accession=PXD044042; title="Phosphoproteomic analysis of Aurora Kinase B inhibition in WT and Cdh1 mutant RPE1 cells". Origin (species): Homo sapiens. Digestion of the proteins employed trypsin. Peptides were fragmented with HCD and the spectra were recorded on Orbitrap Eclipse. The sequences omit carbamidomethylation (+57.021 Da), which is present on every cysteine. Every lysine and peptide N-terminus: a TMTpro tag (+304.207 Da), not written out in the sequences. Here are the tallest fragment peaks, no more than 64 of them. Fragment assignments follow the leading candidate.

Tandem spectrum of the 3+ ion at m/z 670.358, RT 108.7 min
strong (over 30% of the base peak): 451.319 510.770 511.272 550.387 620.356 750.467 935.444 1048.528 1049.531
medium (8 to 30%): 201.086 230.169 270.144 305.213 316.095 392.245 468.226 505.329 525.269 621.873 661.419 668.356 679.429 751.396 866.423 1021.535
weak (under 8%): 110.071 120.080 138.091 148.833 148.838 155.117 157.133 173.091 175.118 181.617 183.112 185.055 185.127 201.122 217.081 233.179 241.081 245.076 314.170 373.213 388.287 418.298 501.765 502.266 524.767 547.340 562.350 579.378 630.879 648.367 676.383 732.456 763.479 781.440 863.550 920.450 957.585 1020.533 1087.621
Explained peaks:
935.444  b(6)-H3PO4
451.319  y(1)
620.356  b(3)
550.387  y(2)
750.467  y(4)
1049.531  b(7)-H3PO4 isotope
1048.528  b(7)-H3PO4
679.429  y(3)
751.396  b(4)
866.423  b(5)
305.213  tag ion
392.245  b(1)
505.329  b(2)
201.086  internal-AE
661.419  y(3)-H2O
185.127  internal-IA
863.550  y(5)
157.133  internal-IA-CO
173.091  internal-AE-CO
314.170  internal-IAE
732.456  y(4)-H2O
Match: SLDMDS[Phospho]IIAEVK [near certain]
Modified residues: phosphorylation on S6; Elemental formula: C72[13C]14H148N15[15N]4O30PS; Share of listed intensity explained: 64%; Cleavages seen: 10 of 11; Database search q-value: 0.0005; Order not shown by the fragments: S6-I7